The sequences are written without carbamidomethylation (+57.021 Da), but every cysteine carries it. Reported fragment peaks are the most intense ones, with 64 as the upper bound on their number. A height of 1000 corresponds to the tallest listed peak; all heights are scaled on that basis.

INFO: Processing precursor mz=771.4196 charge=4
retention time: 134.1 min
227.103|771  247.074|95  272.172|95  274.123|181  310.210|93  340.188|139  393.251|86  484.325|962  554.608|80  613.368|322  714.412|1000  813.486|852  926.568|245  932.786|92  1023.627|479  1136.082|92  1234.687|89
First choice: MAASTTYPHRIGSLLLMDTPLVTEPLVR
Probability: 90%
Not ruled out: none
PTMs: none; Formula: C137H228N36O40S2; Matched intensity: 91%; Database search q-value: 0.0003
Assigned peaks:
mz,ion
714.412,y6
484.325,y4
813.486,y7
227.103,internal EP
1023.627,y9
613.368,y5
926.568,y8
274.123,b3
340.188,internal EPL
247.074,internal MD
310.210,internal PLV

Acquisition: The study's record names Leishmania tarentolae and Trypanosoma cruzi cruzi. Enzymatic digestion was performed using trypsin. MS instrument: Q Exactive.